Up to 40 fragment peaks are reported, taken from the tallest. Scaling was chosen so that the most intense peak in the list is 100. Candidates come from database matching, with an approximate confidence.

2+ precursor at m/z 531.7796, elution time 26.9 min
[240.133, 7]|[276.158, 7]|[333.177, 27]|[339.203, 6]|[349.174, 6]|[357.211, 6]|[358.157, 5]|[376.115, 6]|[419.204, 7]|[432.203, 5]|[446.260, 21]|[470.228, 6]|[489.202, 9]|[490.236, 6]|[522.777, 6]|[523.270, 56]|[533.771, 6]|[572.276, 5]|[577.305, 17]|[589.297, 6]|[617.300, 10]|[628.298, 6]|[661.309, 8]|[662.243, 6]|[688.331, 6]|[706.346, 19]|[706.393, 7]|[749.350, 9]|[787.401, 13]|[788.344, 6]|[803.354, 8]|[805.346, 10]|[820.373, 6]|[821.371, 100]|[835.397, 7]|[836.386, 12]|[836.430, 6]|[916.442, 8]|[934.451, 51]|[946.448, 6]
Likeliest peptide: KIDEMLGEK (confidence 99%)
Modified residues: none
Error: +1.8 ppm
Bonds covered: 8 of 8
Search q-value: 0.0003
Observed mass: 1061.545 Da
Residues the ladder does not order: none
Ion assignments: y2 (276.158), y3 (333.177), b3-H2O (339.203), b3 (357.211), int. DEM (376.115), y4 (446.260), int. IDEM (489.202), precursor-H2O^2 (522.777), precursor-NH3^2 (523.270), y5 (577.305), a5 (589.297), b5 (617.300), y6-H2O (688.331), y6 (706.346), b7 (787.401), y7-H2O (803.354), y7 (821.371), b8 (916.442), y8 (934.451)

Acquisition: Derived from Phocaeicola dorei CL02T00C15. Sample details: strain: CL02T00C15; medium: SAB+ broth. enzyme=trypsin. Instrument = timsTOF Pro.